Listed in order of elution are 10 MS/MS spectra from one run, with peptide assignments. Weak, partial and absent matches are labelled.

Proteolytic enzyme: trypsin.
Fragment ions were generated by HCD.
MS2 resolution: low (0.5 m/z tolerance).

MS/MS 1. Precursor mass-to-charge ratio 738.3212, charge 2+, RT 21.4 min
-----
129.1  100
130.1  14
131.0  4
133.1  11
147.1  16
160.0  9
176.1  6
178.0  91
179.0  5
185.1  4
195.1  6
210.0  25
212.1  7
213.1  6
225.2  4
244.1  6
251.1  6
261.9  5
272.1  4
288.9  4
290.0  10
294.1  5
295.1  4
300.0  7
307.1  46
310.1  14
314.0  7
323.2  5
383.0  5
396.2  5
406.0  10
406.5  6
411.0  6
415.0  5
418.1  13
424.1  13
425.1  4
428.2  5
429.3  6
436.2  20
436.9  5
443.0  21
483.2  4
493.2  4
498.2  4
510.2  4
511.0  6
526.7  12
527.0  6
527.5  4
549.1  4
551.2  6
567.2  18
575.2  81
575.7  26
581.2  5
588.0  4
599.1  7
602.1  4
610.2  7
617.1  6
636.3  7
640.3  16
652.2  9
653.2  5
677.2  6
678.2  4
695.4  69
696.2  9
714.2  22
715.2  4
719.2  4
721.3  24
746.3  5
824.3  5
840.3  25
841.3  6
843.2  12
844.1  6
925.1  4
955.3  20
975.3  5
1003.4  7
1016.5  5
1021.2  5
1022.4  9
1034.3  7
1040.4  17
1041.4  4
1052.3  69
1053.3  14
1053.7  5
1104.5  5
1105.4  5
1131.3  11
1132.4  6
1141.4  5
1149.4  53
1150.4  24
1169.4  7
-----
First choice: E(-18.01)SKPPDTSTDEC(+57.02)K, 0.75; alternatively ES(-18.01)KPPDTSTDEC(+57.02)K, 0.15
Ions assigned, taking the likeliest candidate: {"129.1": "y1-H2O", "147.1": "y1", "290.0": "y2-NH3", "307.1": "y2", "310.1": "b3-NH3", "396.2": "a4", "418.1": "y3-H2O", "424.1": "b4", "425.1": "b4 M+1", "436.2": "y3", "493.2": "a5", "526.7": "y9++", "551.2": "y4", "575.2": "y10++", "636.3": "b6", "652.2": "y5", "721.3": "y6-H2O", "824.3": "b8", "840.3": "y7", "841.3": "y7 M+1", "955.3": "y8", "1022.4": "b10-H2O", "1034.3": "y9-H2O", "1040.4": "b10", "1041.4": "b10 M+1", "1052.3": "y9", "1053.3": "y9 M+1", "1149.4": "y10", "1150.4": "y10 M+1", "1169.4": "b11"}

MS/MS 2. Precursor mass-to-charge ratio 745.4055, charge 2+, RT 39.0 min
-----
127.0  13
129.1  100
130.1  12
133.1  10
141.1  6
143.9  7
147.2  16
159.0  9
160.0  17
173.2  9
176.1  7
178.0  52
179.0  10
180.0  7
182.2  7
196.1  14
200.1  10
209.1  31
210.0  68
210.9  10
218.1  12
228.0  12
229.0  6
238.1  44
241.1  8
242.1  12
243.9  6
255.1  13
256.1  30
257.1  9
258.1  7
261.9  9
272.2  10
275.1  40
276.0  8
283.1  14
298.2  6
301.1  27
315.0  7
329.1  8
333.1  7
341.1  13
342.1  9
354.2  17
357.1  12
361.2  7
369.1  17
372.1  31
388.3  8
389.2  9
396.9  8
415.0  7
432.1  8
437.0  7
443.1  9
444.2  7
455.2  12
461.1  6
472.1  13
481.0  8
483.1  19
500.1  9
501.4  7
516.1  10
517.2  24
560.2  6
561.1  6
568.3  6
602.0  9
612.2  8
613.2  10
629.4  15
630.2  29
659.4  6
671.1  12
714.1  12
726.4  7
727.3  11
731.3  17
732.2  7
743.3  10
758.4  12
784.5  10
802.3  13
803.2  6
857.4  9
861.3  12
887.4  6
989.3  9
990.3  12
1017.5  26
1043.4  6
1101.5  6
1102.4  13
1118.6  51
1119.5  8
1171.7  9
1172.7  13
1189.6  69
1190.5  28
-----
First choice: (+57.02)-DKATC(+57.02)VEQILKK, 0.60; alternatively D(+57.02)KATC(+57.02)VEQILKK, 0.30
Ions assigned, taking the likeliest candidate: {"129.1": "y1-H2O", "147.2": "y1", "275.1": "y2", "283.1": "b2-H2O", "301.1": "b2", "372.1": "b3", "388.3": "y3", "455.2": "b4-H2O", "629.4": "y5", "659.4": "y11++", "758.4": "y6", "857.4": "y7", "861.3": "b7", "1017.5": "y8", "1101.5": "y9-NH3", "1102.4": "b9", "1118.6": "y9", "1119.5": "y9 M+1", "1189.6": "y10", "1190.5": "y10 M+1"}

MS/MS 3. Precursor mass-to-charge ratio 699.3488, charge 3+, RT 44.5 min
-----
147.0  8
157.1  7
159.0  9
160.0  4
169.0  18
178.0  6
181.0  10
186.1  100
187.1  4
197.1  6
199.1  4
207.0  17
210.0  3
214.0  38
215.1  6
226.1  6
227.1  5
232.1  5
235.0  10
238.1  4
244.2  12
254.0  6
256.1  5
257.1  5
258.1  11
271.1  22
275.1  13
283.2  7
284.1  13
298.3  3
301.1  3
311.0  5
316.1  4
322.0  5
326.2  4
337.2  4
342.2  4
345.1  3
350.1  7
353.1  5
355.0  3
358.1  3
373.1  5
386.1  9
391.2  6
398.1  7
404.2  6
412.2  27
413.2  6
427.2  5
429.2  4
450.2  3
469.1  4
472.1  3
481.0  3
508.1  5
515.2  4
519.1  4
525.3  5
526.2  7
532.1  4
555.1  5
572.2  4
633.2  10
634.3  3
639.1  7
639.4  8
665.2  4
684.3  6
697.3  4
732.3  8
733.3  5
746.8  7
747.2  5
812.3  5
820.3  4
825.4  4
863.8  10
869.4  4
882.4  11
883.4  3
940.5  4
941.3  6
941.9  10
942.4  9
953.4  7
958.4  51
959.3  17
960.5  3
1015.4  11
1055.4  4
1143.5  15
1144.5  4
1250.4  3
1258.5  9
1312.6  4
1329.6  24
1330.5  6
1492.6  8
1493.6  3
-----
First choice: NVGVSFYADK(+57.02)PEVTQEQK, 0.65; alternatively NVGVSFYADKPE(+57.02)VTQEQK, 0.05
Ions assigned, taking the likeliest candidate: {"147.0": "y1", "186.1": "a2", "214.0": "b2", "254.0": "b3-NH3", "258.1": "y2-NH3", "271.1": "b3", "275.1": "y2", "342.2": "a4", "353.1": "b4-NH3", "386.1": "y3-H2O", "404.2": "y3", "429.2": "a5", "515.2": "y4-NH3", "532.1": "y4", "572.2": "y9++", "633.2": "y5", "634.3": "y5 M+1", "746.8": "y12++", "863.8": "y14++", "940.5": "y8-H2O", "941.3": "y8-NH3", "941.9": "y16++", "953.4": "b9", "958.4": "y8", "959.3": "y8 M+1", "1143.5": "y9", "1144.5": "y9 M+1", "1258.5": "y10", "1312.6": "y11-NH3", "1329.6": "y11", "1330.5": "y11 M+1", "1492.6": "y12", "1493.6": "y12 M+1"}

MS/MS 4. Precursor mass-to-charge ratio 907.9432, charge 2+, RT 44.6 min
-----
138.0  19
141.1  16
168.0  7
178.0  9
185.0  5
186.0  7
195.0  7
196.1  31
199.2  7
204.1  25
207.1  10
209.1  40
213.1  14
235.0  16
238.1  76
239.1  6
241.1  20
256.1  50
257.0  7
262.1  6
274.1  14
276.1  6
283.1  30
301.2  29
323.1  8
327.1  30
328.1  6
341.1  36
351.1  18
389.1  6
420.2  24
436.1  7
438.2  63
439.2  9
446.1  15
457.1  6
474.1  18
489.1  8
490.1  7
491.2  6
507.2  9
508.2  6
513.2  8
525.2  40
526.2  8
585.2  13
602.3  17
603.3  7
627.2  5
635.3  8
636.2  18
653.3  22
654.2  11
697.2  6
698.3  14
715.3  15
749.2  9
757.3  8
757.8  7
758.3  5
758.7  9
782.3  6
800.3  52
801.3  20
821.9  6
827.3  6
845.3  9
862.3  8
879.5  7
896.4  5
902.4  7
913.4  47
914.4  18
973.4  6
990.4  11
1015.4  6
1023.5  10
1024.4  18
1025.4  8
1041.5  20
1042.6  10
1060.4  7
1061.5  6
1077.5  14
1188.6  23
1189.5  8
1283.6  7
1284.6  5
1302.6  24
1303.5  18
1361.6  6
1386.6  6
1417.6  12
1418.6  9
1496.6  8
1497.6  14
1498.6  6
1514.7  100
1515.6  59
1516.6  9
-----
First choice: (+57.02)-DKPDNFQLFQSPHGK, 0.65; alternatively D(+57.02)KPDNFQLFQSPHGK, 0.15; alternatively DK(+57.02)PDNFQLFQSPHGK, 0.05
Ions assigned, taking the likeliest candidate: {"204.1": "y2", "283.1": "b2-H2O", "301.2": "b2", "323.1": "y3-H2O", "341.1": "y3", "420.2": "y4-H2O", "438.2": "y4", "439.2": "y4 M+1", "457.1": "y8++", "507.2": "y5-H2O", "513.2": "b4", "525.2": "y5", "526.2": "y5 M+1", "627.2": "b5", "635.3": "y6-H2O", "636.2": "y6-NH3", "653.3": "y6", "654.2": "y6 M+1", "757.3": "b6-NH3", "757.8": "y13++", "782.3": "y7-H2O", "800.3": "y7", "801.3": "y7 M+1", "821.9": "y14++", "896.4": "y8-NH3", "902.4": "b7", "913.4": "y8", "914.4": "y8 M+1", "1015.4": "b8", "1023.5": "y9-H2O", "1024.4": "y9-NH3", "1025.4": "y9-NH3 M+1", "1041.5": "y9", "1042.6": "y9 M+1", "1188.6": "y10", "1189.5": "y10 M+1", "1302.6": "y11", "1303.5": "y11 M+1", "1417.6": "y12", "1418.6": "y12 M+1", "1496.6": "y13-H2O", "1497.6": "y13-NH3", "1498.6": "y13-NH3 M+1", "1514.7": "y13", "1515.6": "y13 M+1"}

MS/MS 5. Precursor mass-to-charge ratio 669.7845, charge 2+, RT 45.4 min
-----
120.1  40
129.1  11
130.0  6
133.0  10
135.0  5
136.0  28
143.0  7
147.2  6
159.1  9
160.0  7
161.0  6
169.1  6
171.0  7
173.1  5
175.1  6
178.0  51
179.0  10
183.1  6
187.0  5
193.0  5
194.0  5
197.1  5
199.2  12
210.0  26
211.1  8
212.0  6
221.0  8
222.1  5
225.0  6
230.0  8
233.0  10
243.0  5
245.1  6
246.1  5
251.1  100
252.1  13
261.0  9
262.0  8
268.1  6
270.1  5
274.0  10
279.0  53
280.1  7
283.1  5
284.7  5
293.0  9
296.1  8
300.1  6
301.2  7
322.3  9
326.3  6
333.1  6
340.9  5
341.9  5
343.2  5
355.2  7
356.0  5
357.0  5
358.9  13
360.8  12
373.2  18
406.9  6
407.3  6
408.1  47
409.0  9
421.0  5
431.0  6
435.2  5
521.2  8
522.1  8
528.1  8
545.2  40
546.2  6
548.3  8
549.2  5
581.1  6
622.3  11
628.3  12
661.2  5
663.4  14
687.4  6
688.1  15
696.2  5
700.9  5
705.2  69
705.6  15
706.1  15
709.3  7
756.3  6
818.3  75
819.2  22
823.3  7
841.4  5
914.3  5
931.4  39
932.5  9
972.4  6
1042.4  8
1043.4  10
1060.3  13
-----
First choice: DYELLC(+57.02)GDN(-17.03)TR, 0.75
Ions assigned: {"136.0": "Imm-Y", "175.1": "y1", "251.1": "a2", "261.0": "b2-H2O", "279.0": "b2", "355.2": "y3-H2O", "373.2": "y3", "408.1": "b3", "409.0": "b3 M+1", "521.2": "b4", "545.2": "y5", "546.2": "y5 M+1", "705.2": "y6", "818.3": "y7", "819.2": "y7 M+1", "823.3": "a7", "914.3": "y8-NH3", "931.4": "y8", "932.5": "y8 M+1", "1042.4": "y9-H2O", "1043.4": "y9-NH3", "1060.3": "y9"}

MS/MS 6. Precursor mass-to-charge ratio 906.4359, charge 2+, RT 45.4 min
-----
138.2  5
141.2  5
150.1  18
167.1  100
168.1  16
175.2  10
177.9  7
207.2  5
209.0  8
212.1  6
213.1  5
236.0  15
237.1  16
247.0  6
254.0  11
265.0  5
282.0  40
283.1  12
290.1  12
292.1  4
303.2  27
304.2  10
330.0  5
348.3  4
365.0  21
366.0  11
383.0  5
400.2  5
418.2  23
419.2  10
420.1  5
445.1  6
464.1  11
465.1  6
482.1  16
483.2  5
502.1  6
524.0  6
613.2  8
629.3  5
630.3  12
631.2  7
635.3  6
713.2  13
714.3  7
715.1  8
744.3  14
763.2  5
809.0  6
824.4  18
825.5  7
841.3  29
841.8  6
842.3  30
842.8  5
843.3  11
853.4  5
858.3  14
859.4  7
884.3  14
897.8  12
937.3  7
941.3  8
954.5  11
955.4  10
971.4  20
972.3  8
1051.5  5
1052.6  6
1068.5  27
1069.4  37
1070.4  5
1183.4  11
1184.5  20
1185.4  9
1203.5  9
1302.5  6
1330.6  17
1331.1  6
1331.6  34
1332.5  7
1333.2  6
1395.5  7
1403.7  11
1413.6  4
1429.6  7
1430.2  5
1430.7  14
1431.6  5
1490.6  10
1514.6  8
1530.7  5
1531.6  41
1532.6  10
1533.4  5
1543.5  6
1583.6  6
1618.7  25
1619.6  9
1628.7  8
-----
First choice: (+57.02)-HSTVFDNLPNPDDRK, 0.60; alternatively H(+57.02)STVFDNLPNPDDRK, 0.25
Ions assigned, taking the likeliest candidate: {"167.1": "a1", "254.0": "a2", "282.0": "b2", "303.2": "y2", "365.0": "b3-H2O", "400.2": "y3-H2O", "418.2": "y3", "464.1": "b4-H2O", "482.1": "b4", "483.2": "b4 M+1", "613.2": "y5-NH3", "629.3": "b5", "630.3": "y5", "744.3": "y6 or b6", "824.4": "y7-NH3", "825.5": "y7-NH3 M+1", "841.3": "y7 or b7-NH3", "858.3": "b7", "859.4": "b7 M+1", "954.5": "y8", "971.4": "b8", "972.3": "b8 M+1", "1068.5": "y9 or b9", "1183.4": "y10", "1330.6": "y11", "1429.6": "y12", "1530.7": "y13"}

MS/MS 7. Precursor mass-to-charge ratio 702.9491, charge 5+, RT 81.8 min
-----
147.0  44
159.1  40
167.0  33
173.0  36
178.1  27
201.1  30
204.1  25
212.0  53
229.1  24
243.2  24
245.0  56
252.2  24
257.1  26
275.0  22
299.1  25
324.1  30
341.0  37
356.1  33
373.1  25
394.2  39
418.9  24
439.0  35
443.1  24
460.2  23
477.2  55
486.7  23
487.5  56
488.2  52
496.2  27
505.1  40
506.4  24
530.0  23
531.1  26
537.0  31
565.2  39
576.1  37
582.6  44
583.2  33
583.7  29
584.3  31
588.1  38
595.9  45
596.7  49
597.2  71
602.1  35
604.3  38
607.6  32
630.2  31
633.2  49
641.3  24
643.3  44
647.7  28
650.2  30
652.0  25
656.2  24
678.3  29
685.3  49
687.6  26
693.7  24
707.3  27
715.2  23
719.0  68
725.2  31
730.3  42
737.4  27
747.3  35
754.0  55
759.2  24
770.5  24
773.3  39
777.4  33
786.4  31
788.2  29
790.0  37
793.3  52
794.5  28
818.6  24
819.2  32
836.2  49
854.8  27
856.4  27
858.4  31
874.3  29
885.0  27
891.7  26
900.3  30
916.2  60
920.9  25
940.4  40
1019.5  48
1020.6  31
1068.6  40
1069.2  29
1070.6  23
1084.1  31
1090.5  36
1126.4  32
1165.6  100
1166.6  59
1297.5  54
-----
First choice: (+57.02)-HPPEDGKPNYLNC(+57.02)YVYGFHPPQIEIDLLK, 0.40; alternatively HPPEDGK(+57.02)PNYLNC(+57.02)YVYGFHPPQIEIDLLK, 0.20; alternatively H(+57.02)PPEDGKPNYLNC(+57.02)YVYGFHPPQIEIDLLK, 0.10
Ions assigned, taking the likeliest candidate: {"147.0": "y1", "167.0": "a1", "243.2": "y2-NH3", "373.1": "y3", "488.2": "y4", "596.7": "b10++", "633.2": "b5", "652.0": "y11++", "730.3": "y6", "885.0": "y15++", "1068.6": "y9", "1165.6": "y10", "1166.6": "y10 M+1"}

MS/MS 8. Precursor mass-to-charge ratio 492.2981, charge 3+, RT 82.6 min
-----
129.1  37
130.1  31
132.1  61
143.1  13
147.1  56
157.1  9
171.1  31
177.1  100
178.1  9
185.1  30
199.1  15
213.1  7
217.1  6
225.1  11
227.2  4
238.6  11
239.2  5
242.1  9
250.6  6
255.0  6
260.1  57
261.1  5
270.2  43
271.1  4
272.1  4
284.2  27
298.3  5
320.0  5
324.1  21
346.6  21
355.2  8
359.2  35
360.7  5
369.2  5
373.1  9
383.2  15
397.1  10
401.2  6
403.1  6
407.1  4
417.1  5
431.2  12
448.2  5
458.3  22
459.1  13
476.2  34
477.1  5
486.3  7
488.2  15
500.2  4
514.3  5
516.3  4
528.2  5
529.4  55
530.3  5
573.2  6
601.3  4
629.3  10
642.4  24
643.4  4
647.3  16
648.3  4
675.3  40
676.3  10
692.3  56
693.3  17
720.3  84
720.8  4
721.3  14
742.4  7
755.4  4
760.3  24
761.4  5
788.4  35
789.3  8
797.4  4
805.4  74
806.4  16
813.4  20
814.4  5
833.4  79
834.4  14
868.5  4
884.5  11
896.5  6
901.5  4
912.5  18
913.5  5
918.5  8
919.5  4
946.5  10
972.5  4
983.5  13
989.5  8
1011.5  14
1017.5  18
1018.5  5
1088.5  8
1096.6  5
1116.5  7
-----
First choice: (+57.02)-FDRPFLIAVVLK, 0.70
Ions assigned: {"129.1": "y1-H2O", "147.1": "y1", "177.1": "a1", "238.6": "b3++", "242.1": "y2-H2O", "260.1": "y2", "320.0": "b2", "359.2": "y3", "360.7": "b5++", "417.1": "b6++", "448.2": "a3", "458.3": "y4", "476.2": "b3", "477.1": "b3 M+1", "529.4": "y5", "530.3": "y5 M+1", "573.2": "b4", "642.4": "y6", "643.4": "y6 M+1", "692.3": "a5", "720.3": "b5", "833.4": "b6", "834.4": "b6 M+1", "946.5": "b7", "1017.5": "b8", "1018.5": "b8 M+1", "1116.5": "b9"}

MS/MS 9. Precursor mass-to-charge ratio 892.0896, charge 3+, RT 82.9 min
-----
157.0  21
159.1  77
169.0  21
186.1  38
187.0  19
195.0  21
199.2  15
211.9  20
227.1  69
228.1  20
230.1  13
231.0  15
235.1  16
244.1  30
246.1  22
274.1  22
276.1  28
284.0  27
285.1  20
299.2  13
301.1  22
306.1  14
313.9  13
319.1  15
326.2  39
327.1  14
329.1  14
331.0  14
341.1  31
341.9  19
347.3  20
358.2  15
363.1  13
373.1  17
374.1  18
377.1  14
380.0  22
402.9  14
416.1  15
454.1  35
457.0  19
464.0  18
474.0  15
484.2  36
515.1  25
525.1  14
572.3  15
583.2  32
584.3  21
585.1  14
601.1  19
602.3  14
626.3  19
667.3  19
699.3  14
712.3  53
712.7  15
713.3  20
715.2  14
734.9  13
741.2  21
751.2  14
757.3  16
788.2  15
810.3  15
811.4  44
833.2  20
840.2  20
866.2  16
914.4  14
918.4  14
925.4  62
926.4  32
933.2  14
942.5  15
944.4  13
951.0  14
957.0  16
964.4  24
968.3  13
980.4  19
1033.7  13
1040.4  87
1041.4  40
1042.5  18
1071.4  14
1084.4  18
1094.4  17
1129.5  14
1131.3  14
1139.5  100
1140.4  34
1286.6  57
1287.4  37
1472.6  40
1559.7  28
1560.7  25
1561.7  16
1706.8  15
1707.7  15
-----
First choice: VGQDDPEVQFSWFVDNVEVHTAR, 0.99
Theoretical neutral mass: 2673.2459 Da
Cleavages seen: 15 of 22
Residues whose order the peaks leave open: V1-G2, Q3-D5, P6-E7, V8-Q9, H20-T21, A22-R23
Ions assigned: {"157.0": "b2", "159.1": "Imm-W", "246.1": "y2", "484.2": "y4", "515.1": "b5", "583.2": "y5", "712.3": "y6", "741.2": "b7", "811.4": "y7", "840.2": "b8 or y21+++", "925.4": "y8", "926.4": "y8 M+1", "968.3": "b9", "1040.4": "y9", "1041.4": "y9 M+1", "1139.5": "y10", "1140.4": "y10 M+1", "1286.6": "y11", "1287.4": "y11 M+1", "1472.6": "y12", "1559.7": "y13", "1560.7": "y13 M+1", "1706.8": "y14", "1707.7": "y14 M+1"}

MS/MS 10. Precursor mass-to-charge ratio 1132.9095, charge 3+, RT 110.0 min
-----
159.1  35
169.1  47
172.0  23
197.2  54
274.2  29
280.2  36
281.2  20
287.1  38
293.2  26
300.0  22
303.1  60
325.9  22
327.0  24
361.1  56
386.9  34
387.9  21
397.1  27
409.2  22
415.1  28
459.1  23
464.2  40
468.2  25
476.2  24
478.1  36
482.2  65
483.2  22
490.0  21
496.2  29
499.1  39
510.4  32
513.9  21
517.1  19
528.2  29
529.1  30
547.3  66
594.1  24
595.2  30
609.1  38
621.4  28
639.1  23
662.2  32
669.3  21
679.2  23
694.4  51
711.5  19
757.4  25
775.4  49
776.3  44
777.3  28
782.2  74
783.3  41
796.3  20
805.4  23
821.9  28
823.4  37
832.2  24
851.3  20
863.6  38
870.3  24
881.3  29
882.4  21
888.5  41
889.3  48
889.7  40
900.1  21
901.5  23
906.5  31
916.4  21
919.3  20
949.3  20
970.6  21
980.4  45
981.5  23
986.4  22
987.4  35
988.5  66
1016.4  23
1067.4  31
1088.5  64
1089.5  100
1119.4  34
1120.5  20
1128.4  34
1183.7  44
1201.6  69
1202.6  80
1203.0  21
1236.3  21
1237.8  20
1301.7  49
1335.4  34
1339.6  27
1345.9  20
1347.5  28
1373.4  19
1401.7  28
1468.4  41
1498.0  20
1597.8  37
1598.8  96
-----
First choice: (+57.02)-AASPDPGEVVSSVC(+57.02)AADEPVTVLTVILDADLTK, 0.70
Ions assigned: {"172.0": "a2", "274.2": "y5++", "287.1": "b3", "361.1": "y3", "459.1": "y4-NH3", "476.2": "y4", "499.1": "b5", "547.3": "y5", "662.2": "y6", "757.4": "y7-H2O", "775.4": "y7", "782.2": "b8", "783.3": "b8 M+1", "881.3": "b9", "888.5": "y8", "949.3": "b19++", "980.4": "b10", "981.5": "b10 M+1", "987.4": "y9", "1067.4": "b11", "1088.5": "y10", "1089.5": "b22-H2O++", "1201.6": "y11", "1401.7": "y13", "1597.8": "y15"}